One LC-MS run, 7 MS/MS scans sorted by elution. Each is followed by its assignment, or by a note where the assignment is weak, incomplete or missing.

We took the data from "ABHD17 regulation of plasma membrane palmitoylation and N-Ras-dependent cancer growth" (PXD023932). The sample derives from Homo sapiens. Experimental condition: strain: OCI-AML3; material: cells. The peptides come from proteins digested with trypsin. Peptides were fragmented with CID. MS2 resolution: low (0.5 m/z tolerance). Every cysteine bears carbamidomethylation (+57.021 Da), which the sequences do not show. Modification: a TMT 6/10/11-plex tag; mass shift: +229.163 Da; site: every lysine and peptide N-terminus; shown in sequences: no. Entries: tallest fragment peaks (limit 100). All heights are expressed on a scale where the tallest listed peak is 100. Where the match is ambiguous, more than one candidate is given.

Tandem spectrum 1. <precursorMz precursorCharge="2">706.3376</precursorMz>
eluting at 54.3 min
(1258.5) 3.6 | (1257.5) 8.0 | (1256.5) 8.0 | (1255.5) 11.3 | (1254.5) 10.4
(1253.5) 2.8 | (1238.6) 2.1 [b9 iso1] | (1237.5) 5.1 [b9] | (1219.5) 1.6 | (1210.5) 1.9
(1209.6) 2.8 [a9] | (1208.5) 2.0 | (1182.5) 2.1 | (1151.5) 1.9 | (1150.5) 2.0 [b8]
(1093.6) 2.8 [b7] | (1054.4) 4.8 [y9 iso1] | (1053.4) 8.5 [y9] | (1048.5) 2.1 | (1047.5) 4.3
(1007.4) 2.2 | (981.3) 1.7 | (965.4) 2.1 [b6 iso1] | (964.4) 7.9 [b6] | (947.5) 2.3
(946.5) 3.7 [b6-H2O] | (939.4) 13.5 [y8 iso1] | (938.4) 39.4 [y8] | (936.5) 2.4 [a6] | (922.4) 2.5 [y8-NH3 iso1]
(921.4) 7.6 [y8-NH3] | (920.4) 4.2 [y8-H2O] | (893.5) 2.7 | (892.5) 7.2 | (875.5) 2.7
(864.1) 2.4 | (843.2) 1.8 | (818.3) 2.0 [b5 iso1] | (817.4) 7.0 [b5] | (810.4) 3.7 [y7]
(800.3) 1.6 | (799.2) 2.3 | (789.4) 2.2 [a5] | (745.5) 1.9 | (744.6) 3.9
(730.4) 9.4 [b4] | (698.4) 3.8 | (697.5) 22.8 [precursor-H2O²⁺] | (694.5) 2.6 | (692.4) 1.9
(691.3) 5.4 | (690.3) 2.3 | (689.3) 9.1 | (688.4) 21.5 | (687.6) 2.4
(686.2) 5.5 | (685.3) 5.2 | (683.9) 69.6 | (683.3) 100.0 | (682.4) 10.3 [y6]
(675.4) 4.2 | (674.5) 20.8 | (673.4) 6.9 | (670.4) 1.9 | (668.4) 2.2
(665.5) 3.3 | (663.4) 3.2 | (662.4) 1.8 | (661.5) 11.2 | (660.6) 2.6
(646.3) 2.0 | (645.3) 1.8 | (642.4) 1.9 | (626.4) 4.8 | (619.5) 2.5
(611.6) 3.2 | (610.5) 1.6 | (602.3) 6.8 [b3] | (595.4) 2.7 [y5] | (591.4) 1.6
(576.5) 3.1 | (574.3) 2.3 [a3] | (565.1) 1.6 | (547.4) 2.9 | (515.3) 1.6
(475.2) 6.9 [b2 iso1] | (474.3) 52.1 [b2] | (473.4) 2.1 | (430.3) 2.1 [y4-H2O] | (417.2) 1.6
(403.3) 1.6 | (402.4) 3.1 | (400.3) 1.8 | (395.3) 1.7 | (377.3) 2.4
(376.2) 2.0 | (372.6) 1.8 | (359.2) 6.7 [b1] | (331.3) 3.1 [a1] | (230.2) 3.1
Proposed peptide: EDQQSFT[Formyl]GSR (0.70) / EDQQSFTGS[Formyl]R (0.20)
The peaks do not settle the modification site.

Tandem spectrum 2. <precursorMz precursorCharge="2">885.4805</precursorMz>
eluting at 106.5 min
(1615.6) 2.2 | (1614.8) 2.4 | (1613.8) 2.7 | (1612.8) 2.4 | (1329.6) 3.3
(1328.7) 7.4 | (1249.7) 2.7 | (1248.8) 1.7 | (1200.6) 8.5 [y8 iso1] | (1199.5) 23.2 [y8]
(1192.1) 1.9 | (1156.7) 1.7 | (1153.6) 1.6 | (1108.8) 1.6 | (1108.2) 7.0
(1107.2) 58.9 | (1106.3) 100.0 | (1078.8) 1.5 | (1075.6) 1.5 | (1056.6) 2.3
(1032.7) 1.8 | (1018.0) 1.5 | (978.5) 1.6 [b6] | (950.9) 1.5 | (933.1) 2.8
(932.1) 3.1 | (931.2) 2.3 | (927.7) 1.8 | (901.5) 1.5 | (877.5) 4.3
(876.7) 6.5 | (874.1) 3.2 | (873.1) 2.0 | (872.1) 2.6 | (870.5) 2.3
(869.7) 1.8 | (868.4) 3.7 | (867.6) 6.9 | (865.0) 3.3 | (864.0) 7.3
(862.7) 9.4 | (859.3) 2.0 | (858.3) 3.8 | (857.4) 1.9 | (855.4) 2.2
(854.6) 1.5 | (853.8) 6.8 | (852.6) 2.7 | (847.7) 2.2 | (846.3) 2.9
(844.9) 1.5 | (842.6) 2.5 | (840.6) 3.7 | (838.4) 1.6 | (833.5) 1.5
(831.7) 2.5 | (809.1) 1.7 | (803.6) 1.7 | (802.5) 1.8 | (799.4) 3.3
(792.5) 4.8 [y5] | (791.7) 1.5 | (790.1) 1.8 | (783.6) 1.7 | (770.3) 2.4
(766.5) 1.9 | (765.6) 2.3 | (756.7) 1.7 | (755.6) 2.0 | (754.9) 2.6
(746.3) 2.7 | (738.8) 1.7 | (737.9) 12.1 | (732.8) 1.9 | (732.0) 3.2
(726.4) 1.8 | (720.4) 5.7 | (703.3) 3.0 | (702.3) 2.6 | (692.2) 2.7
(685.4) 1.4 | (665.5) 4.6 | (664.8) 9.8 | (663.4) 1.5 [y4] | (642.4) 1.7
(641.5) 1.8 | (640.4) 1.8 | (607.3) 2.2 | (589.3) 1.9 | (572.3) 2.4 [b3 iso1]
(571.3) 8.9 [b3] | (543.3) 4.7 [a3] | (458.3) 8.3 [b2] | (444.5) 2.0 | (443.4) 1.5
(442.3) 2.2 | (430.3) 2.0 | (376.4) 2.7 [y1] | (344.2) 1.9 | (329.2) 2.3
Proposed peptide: NNIPYFETS[Formyl]AK (0.55) / NNIPYFET[Formyl]SAK (0.35)
The peaks do not settle the modification site.

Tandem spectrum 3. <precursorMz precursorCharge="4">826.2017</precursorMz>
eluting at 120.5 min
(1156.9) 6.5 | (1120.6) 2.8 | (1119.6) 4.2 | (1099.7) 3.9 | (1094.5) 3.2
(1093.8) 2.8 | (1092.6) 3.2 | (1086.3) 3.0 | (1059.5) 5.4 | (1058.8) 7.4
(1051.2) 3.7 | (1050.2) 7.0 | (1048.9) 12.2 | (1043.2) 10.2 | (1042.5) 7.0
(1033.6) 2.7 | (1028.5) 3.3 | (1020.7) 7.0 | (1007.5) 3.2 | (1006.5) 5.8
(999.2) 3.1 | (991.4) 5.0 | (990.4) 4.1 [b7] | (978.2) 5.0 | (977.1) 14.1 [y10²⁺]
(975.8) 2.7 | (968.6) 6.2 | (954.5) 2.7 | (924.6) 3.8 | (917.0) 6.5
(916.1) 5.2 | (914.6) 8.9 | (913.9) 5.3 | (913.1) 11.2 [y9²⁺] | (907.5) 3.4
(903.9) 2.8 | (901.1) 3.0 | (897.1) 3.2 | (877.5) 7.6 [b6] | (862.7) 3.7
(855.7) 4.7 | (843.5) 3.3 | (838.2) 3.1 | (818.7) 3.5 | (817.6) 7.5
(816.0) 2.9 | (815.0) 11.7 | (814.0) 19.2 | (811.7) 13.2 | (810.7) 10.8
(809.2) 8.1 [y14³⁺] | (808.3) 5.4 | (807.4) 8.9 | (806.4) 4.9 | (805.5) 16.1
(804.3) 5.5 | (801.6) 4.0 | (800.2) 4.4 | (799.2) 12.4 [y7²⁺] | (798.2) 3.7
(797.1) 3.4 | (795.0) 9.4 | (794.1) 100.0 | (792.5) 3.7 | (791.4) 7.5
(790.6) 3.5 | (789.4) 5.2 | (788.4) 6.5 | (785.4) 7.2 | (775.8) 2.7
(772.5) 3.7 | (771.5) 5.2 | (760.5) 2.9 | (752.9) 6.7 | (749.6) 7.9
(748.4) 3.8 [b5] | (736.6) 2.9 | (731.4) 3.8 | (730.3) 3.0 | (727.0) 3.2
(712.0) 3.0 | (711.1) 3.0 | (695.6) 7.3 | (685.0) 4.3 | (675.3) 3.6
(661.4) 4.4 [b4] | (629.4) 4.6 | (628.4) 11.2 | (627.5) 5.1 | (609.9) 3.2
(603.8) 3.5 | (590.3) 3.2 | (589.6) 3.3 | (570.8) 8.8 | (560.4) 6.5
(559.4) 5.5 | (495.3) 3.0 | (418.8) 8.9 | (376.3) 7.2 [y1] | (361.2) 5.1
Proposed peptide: TSQN[Deamidated]SELNNMQDLVEDYKKK (0.65) / TSQ[Deamidated]NSELNNMQDLVEDYKKK (0.30)
The peaks do not settle the modification site.

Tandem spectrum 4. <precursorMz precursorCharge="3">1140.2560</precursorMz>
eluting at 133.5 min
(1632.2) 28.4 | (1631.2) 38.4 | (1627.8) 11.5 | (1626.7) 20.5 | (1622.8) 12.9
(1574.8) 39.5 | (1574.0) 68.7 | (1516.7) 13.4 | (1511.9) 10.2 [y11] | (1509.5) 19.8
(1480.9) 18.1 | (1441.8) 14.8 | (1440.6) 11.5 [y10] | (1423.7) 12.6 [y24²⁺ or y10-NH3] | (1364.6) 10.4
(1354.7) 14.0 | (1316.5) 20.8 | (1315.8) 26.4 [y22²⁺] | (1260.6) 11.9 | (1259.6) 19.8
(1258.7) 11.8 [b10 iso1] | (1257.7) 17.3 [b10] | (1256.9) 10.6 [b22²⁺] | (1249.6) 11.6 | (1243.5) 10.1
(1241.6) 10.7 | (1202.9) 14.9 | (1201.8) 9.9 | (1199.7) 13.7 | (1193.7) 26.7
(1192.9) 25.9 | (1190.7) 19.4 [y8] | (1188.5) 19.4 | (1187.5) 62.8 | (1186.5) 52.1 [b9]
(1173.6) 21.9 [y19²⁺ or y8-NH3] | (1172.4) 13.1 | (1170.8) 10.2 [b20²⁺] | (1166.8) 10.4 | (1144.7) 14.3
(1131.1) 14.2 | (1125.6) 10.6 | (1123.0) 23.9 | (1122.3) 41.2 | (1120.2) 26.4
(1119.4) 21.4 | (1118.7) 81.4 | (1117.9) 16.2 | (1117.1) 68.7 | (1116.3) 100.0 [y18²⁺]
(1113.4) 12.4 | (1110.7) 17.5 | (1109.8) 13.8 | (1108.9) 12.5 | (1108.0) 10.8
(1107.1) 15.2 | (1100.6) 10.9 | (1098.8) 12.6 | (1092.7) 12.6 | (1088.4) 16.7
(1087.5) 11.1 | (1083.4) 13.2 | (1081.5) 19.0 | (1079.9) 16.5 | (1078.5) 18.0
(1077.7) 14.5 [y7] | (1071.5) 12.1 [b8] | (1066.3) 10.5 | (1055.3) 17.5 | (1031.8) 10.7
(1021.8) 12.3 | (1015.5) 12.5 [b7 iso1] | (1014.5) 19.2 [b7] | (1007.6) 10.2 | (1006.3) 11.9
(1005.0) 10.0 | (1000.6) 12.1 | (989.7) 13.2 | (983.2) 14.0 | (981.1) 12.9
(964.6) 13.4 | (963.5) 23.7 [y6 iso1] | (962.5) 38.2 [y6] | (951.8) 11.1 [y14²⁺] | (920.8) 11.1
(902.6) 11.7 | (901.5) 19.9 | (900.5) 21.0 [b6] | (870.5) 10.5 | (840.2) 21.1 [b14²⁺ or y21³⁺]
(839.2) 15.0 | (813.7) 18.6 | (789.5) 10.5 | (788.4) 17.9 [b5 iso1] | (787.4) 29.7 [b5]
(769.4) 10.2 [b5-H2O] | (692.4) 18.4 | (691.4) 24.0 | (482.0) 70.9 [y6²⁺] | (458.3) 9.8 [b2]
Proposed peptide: VELSEINGDAGSNYINASYIDGFKEPR with an M+2 precursor (0.45) / VELSEIN[Deamidated]GDAGSNYINASYIDGFKEPR with an M+1 precursor (0.30) / VELSEINGDAGSNYIN[Deamidated]ASYIDGFKEPR with an M+1 precursor (0.15) / VELSEINGDAGSN[Deamidated]YINASYIDGFKEPR with an M+1 precursor (0.05)
Deamidation and a 13C precursor both add about 1 Da.

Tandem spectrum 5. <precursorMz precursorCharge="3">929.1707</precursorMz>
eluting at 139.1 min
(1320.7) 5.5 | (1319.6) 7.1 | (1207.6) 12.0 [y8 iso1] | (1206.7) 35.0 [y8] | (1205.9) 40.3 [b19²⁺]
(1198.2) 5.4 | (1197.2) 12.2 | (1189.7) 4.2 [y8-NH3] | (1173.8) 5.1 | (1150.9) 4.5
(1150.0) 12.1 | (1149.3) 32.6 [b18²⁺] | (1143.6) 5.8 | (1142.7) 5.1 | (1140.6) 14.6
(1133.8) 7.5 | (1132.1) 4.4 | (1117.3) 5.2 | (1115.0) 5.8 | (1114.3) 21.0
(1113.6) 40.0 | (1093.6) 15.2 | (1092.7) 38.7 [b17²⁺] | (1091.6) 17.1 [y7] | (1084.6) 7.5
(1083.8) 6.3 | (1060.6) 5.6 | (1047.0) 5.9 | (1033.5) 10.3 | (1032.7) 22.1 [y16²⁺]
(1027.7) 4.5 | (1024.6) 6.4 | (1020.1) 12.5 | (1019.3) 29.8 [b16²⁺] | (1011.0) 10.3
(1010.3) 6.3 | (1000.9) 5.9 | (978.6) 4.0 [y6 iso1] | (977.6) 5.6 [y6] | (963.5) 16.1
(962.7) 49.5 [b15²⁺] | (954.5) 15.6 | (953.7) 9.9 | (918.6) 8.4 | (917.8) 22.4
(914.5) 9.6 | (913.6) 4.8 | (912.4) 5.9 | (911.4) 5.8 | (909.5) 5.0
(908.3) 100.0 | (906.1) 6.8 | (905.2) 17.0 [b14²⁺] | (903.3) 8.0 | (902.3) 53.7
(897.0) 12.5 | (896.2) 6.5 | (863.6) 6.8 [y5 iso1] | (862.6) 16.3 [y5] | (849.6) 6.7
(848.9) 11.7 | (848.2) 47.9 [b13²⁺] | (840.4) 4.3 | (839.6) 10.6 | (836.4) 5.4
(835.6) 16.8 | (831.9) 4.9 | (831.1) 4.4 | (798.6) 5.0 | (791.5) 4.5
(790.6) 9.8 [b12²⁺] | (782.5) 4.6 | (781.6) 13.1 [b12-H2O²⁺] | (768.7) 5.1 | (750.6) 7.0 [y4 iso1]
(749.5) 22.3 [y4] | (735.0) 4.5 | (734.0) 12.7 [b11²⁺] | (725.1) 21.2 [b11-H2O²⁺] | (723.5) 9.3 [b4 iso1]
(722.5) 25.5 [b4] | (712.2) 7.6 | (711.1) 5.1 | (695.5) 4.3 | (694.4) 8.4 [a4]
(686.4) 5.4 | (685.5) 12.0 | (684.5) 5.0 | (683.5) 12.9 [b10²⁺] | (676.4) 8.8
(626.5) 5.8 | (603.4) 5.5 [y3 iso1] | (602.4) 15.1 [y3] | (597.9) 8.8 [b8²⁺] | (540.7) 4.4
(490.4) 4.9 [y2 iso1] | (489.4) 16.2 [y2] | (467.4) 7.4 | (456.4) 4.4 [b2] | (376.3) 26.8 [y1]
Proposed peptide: IIT[Formyl]HPNFNGNTLDNDIM[Oxidation]LIK (0.75)

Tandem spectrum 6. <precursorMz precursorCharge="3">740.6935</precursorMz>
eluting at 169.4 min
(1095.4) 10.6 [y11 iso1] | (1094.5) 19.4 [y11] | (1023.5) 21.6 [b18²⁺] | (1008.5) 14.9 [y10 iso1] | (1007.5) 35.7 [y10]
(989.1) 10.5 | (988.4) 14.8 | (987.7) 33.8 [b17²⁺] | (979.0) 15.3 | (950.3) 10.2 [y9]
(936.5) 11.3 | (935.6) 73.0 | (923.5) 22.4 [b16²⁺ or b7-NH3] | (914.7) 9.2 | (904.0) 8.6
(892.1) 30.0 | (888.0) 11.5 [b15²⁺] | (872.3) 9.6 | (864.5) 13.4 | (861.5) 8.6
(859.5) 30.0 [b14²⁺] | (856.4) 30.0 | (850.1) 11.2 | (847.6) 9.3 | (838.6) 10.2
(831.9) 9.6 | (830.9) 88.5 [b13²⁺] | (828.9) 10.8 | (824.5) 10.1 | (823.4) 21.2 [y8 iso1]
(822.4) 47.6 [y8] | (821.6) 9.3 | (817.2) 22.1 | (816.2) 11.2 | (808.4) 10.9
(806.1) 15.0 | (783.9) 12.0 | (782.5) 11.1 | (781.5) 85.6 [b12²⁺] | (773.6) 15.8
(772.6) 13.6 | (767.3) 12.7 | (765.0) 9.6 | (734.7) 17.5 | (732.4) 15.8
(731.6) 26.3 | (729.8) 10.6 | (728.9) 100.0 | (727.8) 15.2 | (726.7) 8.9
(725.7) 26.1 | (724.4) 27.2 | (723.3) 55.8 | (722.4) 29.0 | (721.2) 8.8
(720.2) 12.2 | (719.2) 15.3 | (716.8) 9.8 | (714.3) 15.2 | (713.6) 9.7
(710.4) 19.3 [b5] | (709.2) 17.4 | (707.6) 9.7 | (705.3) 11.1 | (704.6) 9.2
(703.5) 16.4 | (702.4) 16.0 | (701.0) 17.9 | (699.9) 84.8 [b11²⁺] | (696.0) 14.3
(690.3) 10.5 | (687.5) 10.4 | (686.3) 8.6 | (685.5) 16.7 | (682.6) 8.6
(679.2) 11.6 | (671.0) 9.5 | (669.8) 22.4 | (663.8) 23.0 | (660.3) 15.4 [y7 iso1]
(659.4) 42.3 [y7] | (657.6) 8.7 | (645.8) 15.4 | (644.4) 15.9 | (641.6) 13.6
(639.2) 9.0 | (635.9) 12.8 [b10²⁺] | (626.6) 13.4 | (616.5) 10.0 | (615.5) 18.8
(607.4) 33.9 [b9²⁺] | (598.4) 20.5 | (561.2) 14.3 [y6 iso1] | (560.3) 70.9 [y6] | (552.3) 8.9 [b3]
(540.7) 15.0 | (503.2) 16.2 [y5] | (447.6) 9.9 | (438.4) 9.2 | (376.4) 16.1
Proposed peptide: NAHSATT[Formyl]WSGQYVGGAEAR (0.35) / NAHSAT[Formyl]TWSGQYVGGAEAR (0.25) / NAHS[Formyl]ATTWSGQYVGGAEAR (0.20) / NAHSATTWS[Formyl]GQYVGGAEAR (0.05)
The peaks do not settle the modification site.

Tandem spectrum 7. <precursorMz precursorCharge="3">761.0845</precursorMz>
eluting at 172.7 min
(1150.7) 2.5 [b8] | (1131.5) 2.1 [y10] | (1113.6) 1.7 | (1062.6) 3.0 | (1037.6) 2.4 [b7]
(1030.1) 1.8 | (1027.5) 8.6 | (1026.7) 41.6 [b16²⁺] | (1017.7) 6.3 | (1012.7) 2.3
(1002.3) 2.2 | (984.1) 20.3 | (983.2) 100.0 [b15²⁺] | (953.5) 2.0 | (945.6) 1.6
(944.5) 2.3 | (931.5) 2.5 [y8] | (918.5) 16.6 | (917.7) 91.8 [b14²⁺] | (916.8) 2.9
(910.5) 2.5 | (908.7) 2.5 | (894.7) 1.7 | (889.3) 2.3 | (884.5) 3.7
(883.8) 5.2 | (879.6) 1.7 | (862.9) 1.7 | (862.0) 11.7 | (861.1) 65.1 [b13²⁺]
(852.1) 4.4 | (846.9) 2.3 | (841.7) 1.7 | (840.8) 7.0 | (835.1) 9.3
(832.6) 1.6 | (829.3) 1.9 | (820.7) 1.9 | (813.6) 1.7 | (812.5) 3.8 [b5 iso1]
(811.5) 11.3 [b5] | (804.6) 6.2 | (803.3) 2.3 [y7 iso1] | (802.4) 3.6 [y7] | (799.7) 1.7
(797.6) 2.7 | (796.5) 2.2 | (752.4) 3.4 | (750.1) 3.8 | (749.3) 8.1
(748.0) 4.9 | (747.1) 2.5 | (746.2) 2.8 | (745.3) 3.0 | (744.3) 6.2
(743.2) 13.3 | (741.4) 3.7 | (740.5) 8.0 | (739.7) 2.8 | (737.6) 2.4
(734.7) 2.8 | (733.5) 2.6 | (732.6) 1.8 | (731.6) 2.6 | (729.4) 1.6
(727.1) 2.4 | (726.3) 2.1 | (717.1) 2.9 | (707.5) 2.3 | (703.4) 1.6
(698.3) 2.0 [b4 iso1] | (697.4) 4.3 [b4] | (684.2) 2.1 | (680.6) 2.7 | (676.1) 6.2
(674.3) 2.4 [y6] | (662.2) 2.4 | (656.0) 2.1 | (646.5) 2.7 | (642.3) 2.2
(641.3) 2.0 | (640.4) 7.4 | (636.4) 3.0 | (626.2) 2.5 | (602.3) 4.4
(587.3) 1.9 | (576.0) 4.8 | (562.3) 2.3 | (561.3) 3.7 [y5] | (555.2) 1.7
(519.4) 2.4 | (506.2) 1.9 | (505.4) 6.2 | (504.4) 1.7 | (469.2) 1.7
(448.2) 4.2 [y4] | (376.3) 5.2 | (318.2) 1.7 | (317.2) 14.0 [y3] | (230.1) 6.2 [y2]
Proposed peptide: LQLLNPEIEAEQILMSPN (0.90)